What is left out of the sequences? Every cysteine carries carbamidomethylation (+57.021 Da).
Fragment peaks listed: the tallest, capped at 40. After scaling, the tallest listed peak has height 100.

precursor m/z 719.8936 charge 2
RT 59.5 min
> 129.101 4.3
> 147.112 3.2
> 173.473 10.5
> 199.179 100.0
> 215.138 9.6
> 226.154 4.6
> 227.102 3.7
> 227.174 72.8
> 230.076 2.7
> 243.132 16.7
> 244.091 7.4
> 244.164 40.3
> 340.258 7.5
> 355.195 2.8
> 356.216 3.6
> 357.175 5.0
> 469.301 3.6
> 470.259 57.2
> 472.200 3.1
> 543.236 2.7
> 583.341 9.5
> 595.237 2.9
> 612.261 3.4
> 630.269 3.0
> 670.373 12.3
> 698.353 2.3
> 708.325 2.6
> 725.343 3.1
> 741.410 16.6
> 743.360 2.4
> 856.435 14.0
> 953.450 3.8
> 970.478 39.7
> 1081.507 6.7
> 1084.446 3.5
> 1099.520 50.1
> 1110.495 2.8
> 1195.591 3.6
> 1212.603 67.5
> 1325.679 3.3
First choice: IIIENDASLPEPK
Probability: 99%
Alternative assignments: none close
Modified residues: none | Formula: C64H107N15O22 | Explained intensity: 93% | Bonds covered: 11 of 12
Peak annotations: 199.179 a2; 227.174 b2; 1212.603 y11; 470.259 y4; 1099.520 y10; 244.164 y2; 970.478 y9; 243.132 internal IE; 741.410 y7; 856.435 b8; 670.373 y6; 215.138 internal IE-CO; 583.341 b5; 340.258 b3; 244.091 internal EN; 1081.507 y10-H2O; 357.175 internal IEN; 226.154 y2-H2O; 129.101 y1-H2O; 953.450 y9-NH3; 227.102 internal PE; 356.216 internal IIE; 469.301 b4; 1325.679 y12; 147.112 y1; 472.200 internal IEND; 355.195 y3-H2O; 230.076 internal ND

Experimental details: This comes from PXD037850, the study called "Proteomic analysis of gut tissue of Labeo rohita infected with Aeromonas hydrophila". The sample is from Labeo rohita. Sample conditions: material: intestine tissue; treatment: vehicle (PBS injection); time: 48 hours post infection. The digest was prepared with trypsin. Instrument = Orbitrap Fusion; fragmentation = HCD.